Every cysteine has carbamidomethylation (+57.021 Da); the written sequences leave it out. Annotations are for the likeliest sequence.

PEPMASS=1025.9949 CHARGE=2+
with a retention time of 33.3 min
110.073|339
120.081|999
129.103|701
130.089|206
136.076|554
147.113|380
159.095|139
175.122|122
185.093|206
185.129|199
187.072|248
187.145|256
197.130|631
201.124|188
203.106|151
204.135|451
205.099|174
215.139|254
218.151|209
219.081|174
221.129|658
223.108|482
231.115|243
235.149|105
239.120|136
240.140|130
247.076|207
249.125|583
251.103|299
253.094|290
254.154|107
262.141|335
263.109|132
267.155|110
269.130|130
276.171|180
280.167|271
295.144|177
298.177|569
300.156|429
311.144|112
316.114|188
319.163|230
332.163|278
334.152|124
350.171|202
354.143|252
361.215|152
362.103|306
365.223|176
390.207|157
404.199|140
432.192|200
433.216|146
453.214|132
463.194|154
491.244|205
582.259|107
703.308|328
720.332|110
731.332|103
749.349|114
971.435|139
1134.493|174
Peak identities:
ion	m/z
y1 +K	147.113
y2 +D	262.141
y3 +V	361.215
b2 +SY	251.103
b3 +V	350.171
b6 +THD	703.308
b9 +PGN	971.435
b10 +Y	1134.493
y1-H2O	129.103
y1-NH3	130.089
b3-H2O	332.163
b4-H2O	433.216
a2	223.108
internal THD	354.143
internal PGNY	432.192
internal VTHD	453.214
imm(H)	110.073
imm(F)	120.081
imm(Y)	136.076
Matches:
- SYVTHDPGNYVFFYVDK (0.98)
Molecular formula: C98H131N21O28 | Cleavages seen: 8 of 16 | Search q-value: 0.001 | From protein: Dynein light chain (CLF_101849, G7Y6P7) | Protein positions: 62-78 | Protein's organism: Clonorchis sinensis | Observed mass: 2049.975 Da | Specificity: one end was not made by the enzyme

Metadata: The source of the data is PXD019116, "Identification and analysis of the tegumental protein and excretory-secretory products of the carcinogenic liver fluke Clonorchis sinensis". Organisms in this study: Rattus norvegicus and Clonorchis sinensis. The sample: time: adult stage. Proteolysis was carried out with trypsin. Instrument | LTQ Orbitrap Elite.